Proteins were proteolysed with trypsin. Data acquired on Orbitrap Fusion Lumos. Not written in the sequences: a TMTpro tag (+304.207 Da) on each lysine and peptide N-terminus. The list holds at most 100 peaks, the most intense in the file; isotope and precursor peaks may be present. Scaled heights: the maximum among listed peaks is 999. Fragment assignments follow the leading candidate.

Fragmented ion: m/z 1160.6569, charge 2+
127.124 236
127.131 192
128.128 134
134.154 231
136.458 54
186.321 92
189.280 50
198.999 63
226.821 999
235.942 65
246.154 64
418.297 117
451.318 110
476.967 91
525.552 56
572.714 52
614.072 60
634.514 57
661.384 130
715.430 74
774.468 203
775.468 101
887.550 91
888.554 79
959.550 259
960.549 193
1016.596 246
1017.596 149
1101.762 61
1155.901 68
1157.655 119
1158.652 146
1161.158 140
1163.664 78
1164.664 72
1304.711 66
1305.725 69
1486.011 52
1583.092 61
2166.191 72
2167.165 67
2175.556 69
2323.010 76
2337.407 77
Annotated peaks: 451.318 (y(1)+); 715.430 (y(3)+); 959.550 (y(5)+); 1157.655 (y(7)+); 1304.711 (y(8)+); 418.297 (b(1)+); 661.384 (b(3)+); 774.468 (b(4)+); 887.550 (b(5)+); 1016.596 (b(6)+); 1163.664 (b(7)+); 127.124 (reporter); 127.131 (reporter); 128.128 (reporter); 134.154 (reporter); 775.468 (b(4)+ isotope); 888.554 (b(5)+ isotope); 960.549 (y(5)+ isotope); 1017.596 (b(6)+ isotope); 1158.652 (y(7)+ isotope); 1164.664 (b(7)+ isotope); 1305.725 (y(8)+ isotope)
Candidate sequences:
1) LNELLEFPTPFTYK (confidence 99%)
Elemental formula: C99[13C]14H172N18[15N]4O29 | Precursor error: -0.8 ppm | Explained intensity: 56% | Bond coverage: 9 of 13 | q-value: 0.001 | Observed mass: 2319.299 Da | Residues whose order the peaks leave open: N2-E3, P8-T9, P10-F11, T12-Y13